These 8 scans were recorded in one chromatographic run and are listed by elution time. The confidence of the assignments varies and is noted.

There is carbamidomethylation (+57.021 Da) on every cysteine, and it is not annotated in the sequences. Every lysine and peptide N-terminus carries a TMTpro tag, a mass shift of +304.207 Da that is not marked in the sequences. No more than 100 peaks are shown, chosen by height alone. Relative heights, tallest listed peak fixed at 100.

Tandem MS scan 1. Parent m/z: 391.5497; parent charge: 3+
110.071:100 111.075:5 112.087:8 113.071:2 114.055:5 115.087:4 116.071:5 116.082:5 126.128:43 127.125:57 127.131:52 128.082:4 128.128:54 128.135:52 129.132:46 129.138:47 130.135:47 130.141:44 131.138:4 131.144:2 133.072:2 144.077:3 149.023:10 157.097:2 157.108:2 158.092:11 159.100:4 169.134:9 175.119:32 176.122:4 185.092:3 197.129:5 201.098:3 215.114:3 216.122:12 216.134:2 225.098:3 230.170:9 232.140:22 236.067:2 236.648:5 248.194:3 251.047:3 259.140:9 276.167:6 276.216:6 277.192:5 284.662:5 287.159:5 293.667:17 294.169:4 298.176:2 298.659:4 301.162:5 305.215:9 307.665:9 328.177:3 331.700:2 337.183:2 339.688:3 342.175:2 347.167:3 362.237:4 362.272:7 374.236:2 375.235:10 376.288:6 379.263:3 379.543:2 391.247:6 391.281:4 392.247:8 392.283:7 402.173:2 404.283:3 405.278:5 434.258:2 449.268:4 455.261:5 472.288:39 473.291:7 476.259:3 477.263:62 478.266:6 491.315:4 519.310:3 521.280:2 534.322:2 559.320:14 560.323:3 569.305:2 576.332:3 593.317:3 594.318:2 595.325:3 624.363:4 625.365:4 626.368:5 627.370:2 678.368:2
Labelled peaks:
110.07,immonium H
111.08,immonium H M+1
112.09,immonium R-NH3
126.13,tag reporter
127.13,tag reporter
127.13,tag reporter
128.13,tag reporter
128.14,tag reporter
129.13,tag reporter
129.14,tag reporter
130.14,tag reporter
130.14,tag reporter
131.14,tag reporter
131.14,tag reporter
157.10,internal SP-CO
157.11,y(1)-H2O
158.09,y(1)-NH3
169.13,internal PV-CO
175.12,y(1)
176.12,y(1) M+1
185.09,internal SP
197.13,internal PV
225.10,internal HS
236.65,y(4)++
259.14,y(2)-NH3
276.17,y(2)
298.18,internal PVT
298.66,b(3)-H2O++
305.22,whole tag
307.67,b(3)++
339.69,y(6)-H2O++
342.18,b(4)-H2O++
362.24,b(1)
375.24,y(3)
449.27,a(2)
455.26,y(4)-NH3
472.29,y(4)
473.29,y(4) M+1
477.26,b(2)
478.27,b(2) M+1
559.32,y(5)
560.32,y(5) M+1
678.37,y(6)-H2O
Best match: GDHSPVTR, 99%

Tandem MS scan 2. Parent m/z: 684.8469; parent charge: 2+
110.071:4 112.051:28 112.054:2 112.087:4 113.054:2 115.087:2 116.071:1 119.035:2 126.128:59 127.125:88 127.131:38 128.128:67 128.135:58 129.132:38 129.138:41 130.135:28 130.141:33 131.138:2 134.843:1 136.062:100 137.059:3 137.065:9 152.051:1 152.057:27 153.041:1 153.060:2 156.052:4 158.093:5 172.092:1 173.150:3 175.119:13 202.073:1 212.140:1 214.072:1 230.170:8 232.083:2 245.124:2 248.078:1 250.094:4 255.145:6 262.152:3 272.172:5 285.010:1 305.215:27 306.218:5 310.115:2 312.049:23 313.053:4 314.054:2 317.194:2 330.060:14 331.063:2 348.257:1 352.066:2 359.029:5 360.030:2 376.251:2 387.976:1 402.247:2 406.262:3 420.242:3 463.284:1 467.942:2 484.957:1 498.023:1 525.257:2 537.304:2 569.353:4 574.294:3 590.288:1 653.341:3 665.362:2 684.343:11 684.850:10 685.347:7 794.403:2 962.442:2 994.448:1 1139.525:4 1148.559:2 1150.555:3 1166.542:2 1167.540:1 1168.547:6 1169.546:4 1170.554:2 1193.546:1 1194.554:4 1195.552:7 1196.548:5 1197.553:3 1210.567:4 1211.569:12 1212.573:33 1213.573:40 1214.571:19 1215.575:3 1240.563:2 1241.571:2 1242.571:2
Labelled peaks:
112.09,immonium R-NH3
126.13,tag reporter
127.13,tag reporter
127.13,tag reporter
128.13,tag reporter
128.14,tag reporter
129.13,tag reporter
129.14,tag reporter
130.14,tag reporter
130.14,tag reporter
131.14,tag reporter
158.09,y(1)-NH3
175.12,y(1)
305.22,whole tag
306.22,whole tag M+1
317.19,y(3)
348.26,a(1)
376.25,b(1)
463.28,b(2)
590.29,y(6)
684.85,prec++
685.35,prec++ M+1
Best match: ASVGCGSEAAR, 75%; or TMQENSTPR with an M+1 precursor, 5%; or another sequence or form, 20%
The evidence is split between these peptides.

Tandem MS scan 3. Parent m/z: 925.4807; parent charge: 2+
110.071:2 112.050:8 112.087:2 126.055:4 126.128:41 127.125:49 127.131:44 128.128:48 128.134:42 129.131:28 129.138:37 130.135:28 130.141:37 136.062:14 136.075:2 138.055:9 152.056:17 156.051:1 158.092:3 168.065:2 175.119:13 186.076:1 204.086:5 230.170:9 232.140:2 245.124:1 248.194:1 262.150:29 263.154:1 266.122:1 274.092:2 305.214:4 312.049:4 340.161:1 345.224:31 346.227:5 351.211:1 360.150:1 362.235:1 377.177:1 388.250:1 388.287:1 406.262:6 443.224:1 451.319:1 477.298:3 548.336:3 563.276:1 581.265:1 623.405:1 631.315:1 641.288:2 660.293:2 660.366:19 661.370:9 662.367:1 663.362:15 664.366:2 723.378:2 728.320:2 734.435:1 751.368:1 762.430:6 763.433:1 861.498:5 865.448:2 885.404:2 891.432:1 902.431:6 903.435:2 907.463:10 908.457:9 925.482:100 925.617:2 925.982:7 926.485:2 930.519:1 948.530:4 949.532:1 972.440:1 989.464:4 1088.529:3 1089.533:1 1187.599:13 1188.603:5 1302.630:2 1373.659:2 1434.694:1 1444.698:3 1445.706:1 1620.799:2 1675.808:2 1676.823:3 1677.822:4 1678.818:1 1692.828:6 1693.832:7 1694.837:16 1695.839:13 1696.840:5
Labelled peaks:
112.09,immonium R-NH3
126.13,tag reporter
127.13,tag reporter
127.13,tag reporter
128.13,tag reporter
128.13,tag reporter
129.13,tag reporter
129.14,tag reporter
130.14,tag reporter
130.14,tag reporter
158.09,y(1)-NH3
175.12,y(1)
245.12,y(2)-NH3
262.15,y(2)
263.15,y(2) M+1
305.21,whole tag
340.16,internal PGAN
360.15,y(3)-NH3
377.18,y(3)
406.26,b(1)
477.30,b(2)
548.34,b(3)
563.28,y(5)
660.29,y(6)-NH3
663.36,b(4)
664.37,b(4) M+1
734.44,a(5)
762.43,b(5)
763.43,b(5) M+1
861.50,b(6)
885.40,y(9)-NH3
902.43,y(9)
903.44,y(9) M+1
925.48,prec++
925.98,prec++ M+1
926.49,prec++ M+2
930.52,b(7)-H2O
948.53,b(7)
949.53,b(7) M+1
972.44,y(10)-NH3
989.46,y(10)
1088.53,y(11)
1089.53,y(11) M+1
1187.60,y(12)
1188.60,y(12) M+1
1302.63,y(13)
1373.66,y(14)
1444.70,y(15)
1445.71,y(15) M+1
Best match: TAADVVSPGANSVDSR, 99%

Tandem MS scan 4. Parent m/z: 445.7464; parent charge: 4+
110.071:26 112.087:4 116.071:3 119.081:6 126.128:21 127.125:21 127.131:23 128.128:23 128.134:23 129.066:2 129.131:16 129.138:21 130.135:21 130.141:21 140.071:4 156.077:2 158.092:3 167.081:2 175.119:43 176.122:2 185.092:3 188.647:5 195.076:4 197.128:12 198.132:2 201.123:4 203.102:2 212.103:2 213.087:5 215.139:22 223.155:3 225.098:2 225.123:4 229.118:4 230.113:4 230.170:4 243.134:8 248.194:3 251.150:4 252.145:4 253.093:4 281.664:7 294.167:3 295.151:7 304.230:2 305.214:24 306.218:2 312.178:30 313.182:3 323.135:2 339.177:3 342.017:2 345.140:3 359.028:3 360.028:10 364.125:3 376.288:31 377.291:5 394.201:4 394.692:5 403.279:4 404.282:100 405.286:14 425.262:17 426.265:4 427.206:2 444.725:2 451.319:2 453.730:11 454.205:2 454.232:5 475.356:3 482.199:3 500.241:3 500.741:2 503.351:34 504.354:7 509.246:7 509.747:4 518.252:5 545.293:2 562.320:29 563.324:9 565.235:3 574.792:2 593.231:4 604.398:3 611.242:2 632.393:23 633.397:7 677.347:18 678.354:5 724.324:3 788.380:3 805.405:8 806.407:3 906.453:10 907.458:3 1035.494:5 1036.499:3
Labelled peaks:
110.07,immonium H
112.09,immonium R-NH3
126.13,tag reporter
127.13,tag reporter
127.13,tag reporter
128.13,tag reporter
128.13,tag reporter
129.13,tag reporter
129.14,tag reporter
130.14,tag reporter
130.14,tag reporter
158.09,y(1)-NH3
175.12,y(1)
176.12,y(1) M+1
201.12,internal VE-CO
212.10,internal TQ-H2O
215.14,internal EL-CO
223.16,internal HI-CO
225.10,internal DH-CO
225.12,internal EL-H2O
229.12,internal VE
230.11,internal TQ
243.13,internal EL
251.15,internal HI
253.09,internal DH
281.66,y(4)++
294.17,y(2)-H2O
295.15,y(2)-NH3
305.21,whole tag
306.22,whole tag M+1
312.18,y(2)
313.18,y(2) M+1
339.18,y(5)++
345.14,internal TQD
376.29,a(1)
377.29,a(1) M+1
394.20,y(6)-H2O++
394.69,y(6)-NH3++
404.28,b(1)
405.29,b(1) M+1
425.26,y(3)
426.27,y(3) M+1
453.73,y(7)++
454.23,y(7)++ M+1
475.36,a(2)
482.20,internal TQDH
503.35,b(2)
504.35,b(2) M+1
509.25,y(8)-H2O++
509.75,y(8)-H2O++ M+1
518.25,y(8)++
545.29,y(4)-NH3
562.32,y(4)
563.32,y(4) M+1
574.79,y(9)++
604.40,a(3)
632.39,b(3)
633.40,b(3) M+1
677.35,y(5)
678.35,y(5) M+1
788.38,y(6)-NH3
805.41,y(6)
806.41,y(6) M+1
906.45,y(7)
907.46,y(7) M+1
1035.49,y(8)
1036.50,y(8) M+1
Best match: VVELETQDHIHR, 99%

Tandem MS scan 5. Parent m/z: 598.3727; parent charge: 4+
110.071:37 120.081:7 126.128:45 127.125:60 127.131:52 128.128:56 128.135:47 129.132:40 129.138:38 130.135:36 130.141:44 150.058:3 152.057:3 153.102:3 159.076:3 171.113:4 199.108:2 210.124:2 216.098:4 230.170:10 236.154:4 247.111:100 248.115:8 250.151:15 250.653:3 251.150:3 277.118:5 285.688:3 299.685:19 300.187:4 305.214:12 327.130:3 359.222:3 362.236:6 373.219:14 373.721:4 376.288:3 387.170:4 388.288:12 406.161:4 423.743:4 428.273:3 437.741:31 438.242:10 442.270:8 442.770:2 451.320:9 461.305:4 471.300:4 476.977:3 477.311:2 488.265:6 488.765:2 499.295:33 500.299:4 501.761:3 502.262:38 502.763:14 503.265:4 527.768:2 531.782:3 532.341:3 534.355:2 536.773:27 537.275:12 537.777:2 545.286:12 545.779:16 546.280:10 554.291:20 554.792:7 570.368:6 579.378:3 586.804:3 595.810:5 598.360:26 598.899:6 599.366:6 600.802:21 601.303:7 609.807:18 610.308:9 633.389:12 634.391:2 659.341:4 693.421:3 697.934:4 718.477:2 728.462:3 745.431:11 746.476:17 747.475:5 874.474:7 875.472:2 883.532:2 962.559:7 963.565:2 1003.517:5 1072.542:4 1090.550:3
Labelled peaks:
110.07,immonium H
126.13,tag reporter
127.13,tag reporter
127.13,tag reporter
128.13,tag reporter
128.14,tag reporter
129.13,tag reporter
129.14,tag reporter
130.14,tag reporter
130.14,tag reporter
305.21,whole tag
362.24,b(1)
442.27,b(6)++
442.77,b(6)++ M+1
451.32,y(1)
476.98,b(8)+++
477.31,b(8)+++ M+1
532.34,b(3)
579.38,y(2)
633.39,b(4)
634.39,b(4) M+1
693.42,y(3)
697.93,y(7)++
718.48,a(5)
728.46,b(5)-H2O
746.48,b(5)
747.48,b(5) M+1
883.53,b(6)
962.56,y(6)
963.57,y(6) M+1
Best match: GIGTLHLKPTANQK, 99%

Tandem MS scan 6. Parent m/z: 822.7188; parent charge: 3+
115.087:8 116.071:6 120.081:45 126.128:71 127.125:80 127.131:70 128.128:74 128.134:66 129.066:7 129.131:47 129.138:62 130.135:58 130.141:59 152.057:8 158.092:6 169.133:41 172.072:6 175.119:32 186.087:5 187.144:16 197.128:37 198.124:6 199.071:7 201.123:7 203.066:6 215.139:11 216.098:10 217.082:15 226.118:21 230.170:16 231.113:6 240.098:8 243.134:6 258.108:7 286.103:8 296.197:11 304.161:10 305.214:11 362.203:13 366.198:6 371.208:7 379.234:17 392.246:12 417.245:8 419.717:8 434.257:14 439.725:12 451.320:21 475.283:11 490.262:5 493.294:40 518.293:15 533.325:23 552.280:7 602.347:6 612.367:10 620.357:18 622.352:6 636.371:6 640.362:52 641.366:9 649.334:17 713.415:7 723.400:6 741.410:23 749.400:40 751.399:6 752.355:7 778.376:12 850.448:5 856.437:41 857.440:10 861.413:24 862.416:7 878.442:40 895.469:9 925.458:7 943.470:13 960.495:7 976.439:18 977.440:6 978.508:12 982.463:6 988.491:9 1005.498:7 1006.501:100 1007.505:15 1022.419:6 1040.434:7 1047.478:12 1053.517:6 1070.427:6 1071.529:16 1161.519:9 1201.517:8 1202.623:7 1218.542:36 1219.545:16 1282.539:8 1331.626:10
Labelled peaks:
120.08,immonium F
126.13,tag reporter
127.13,tag reporter
127.13,tag reporter
128.13,tag reporter
128.13,tag reporter
129.13,tag reporter
129.14,tag reporter
130.14,tag reporter
130.14,tag reporter
158.09,y(1)-NH3
175.12,y(1)
304.16,y(2)
305.21,whole tag
392.25,b(1)
417.25,y(3)
475.28,b(2)-H2O
493.29,b(2)
518.29,y(4)
612.37,a(3)
622.35,b(3)-H2O
640.36,b(3)
641.37,b(3) M+1
649.33,y(5)
713.42,a(4)
723.40,b(4)-H2O
741.41,b(4)
778.38,y(6)
856.44,b(5)
857.44,b(5) M+1
861.41,y(7)-CH4SO
862.42,y(7)-CH4SO M+1
925.46,b(6)-H2O
943.47,b(6)
976.44,y(8)-CH4SO
977.44,y(8)-CH4SO M+1
1022.42,y(8)-H2O
1040.43,y(8)
1047.48,y(9)-CH4SO
1053.52,b(7)-H2O
1071.53,b(7)
1161.52,y(10)-CH4SO
1218.54,y(11)-CH4SO
1219.55,y(11)-CH4SO M+1
1282.54,y(11)
1331.63,y(12)-CH4SO
Best match: STFTDSQLGNADM[Oxidation]EMTLER, 99%

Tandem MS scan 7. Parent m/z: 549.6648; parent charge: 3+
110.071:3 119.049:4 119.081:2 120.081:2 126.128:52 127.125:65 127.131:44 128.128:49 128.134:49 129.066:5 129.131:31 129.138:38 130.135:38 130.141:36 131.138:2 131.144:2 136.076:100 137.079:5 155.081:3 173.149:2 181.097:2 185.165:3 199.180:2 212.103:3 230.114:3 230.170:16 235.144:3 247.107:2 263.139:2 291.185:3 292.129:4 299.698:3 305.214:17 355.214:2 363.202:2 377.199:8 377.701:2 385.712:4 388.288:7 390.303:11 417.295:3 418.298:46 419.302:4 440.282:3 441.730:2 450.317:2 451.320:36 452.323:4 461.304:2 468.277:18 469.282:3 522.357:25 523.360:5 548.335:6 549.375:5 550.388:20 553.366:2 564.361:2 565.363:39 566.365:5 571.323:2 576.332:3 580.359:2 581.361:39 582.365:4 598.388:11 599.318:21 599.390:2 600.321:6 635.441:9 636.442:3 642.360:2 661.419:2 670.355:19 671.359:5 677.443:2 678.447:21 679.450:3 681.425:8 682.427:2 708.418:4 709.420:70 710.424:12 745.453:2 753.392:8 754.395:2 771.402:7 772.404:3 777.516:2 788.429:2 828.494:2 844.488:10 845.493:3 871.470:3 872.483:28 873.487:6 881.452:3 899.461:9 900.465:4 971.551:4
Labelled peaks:
126.13,tag reporter
127.13,tag reporter
127.13,tag reporter
128.13,tag reporter
128.13,tag reporter
129.13,tag reporter
129.14,tag reporter
130.14,tag reporter
130.14,tag reporter
131.14,tag reporter
131.14,tag reporter
136.08,immonium Y
137.08,immonium Y M+1
212.10,internal TQ-H2O
230.11,internal TQ
305.21,whole tag
440.28,a(1)
451.32,y(1)
452.32,y(1) M+1
468.28,b(1)
469.28,b(1) M+1
522.36,y(2)
523.36,y(2) M+1
571.32,a(2)
599.32,b(2)
600.32,b(2) M+1
635.44,y(3)
636.44,y(3) M+1
642.36,a(3)
670.36,b(3)
671.36,b(3) M+1
753.39,b(4)-H2O
754.40,b(4)-H2O M+1
771.40,b(4)
772.40,b(4) M+1
871.47,a(5)
881.45,b(5)-H2O
899.46,b(5)
900.47,b(5) M+1
Best match: YMATQLLAK, 99%
Likely also present: IYQYVINK [z=3] - y(2) 565.36, b(2) 581.36, y(3) 678.45, b(3) 709.42, y(4) 777.52, b(4) 872.48, b(5) 971.55

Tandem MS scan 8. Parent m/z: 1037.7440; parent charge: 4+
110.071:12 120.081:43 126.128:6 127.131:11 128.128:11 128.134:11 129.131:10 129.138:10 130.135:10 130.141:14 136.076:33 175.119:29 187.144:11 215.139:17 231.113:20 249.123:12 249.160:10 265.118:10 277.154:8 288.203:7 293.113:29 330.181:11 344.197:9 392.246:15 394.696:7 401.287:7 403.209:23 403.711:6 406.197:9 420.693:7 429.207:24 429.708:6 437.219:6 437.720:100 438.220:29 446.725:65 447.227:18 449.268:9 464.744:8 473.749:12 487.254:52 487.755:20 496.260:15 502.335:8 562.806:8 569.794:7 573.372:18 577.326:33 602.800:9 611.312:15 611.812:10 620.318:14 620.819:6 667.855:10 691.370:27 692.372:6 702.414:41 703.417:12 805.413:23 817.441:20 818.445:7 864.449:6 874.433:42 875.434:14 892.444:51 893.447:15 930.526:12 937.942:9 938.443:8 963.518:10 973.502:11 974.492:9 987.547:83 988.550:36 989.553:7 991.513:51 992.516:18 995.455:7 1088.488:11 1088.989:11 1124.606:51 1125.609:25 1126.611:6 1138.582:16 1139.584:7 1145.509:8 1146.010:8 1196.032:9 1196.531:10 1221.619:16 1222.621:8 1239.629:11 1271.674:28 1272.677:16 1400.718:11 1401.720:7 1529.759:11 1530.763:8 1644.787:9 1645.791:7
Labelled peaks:
110.07,immonium H
120.08,immonium F
126.13,tag reporter
127.13,tag reporter
128.13,tag reporter
128.13,tag reporter
129.13,tag reporter
129.14,tag reporter
130.14,tag reporter
130.14,tag reporter
136.08,immonium Y
175.12,y(1)
187.14,internal TL-CO
215.14,internal TL
231.11,internal FT-H2O
249.12,internal FT
249.16,internal LY-CO
265.12,internal YE-CO
277.15,internal LY
288.20,y(2)
293.11,internal YE
392.25,b(1)
401.29,y(3)
406.20,internal LYE
449.27,b(2)
502.34,y(4)
562.81,y(10)++
573.37,y(5)
577.33,b(3)
691.37,b(4)
692.37,b(4) M+1
702.41,y(6)
703.42,y(6) M+1
805.41,b(5)
817.44,y(7)
818.45,y(7) M+1
864.45,a(6)
874.43,b(6)-H2O
875.43,b(6)-H2O M+1
892.44,b(6)
893.45,b(6) M+1
930.53,y(8)
937.94,y(16)++
938.44,y(16)++ M+1
963.52,a(7)
973.50,b(7)-H2O
974.49,b(7)-NH3
987.55,y(9)
988.55,y(9) M+1
989.55,y(9) M+2
991.51,b(7)
992.52,b(7) M+1
995.46,y(17)++
1088.49,y(19)++
1088.99,y(19)++ M+1
1124.61,y(10)
1125.61,y(10) M+1
1126.61,y(10) M+2
1138.58,b(8)
1139.58,b(8) M+1
1145.51,y(20)++
1146.01,y(20)++ M+1
1196.03,y(21)++
1196.53,y(21)++ M+1
1221.62,b(9)-H2O
1222.62,b(9)-H2O M+1
1239.63,b(9)
1271.67,y(11)
1272.68,y(11) M+1
1400.72,y(12)
1401.72,y(12) M+1
1529.76,y(13)
1530.76,y(13) M+1
Best match: SGQNNSVFTLYELTNGEDTEDEEFHGLDEATLLR, 99%

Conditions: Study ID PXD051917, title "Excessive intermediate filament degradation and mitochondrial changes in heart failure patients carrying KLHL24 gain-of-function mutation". Organism: Homo sapiens. The proteins underwent trypsin digestion. Mass spectrometer: Orbitrap Exploris 480. Fragmentation method: HCD.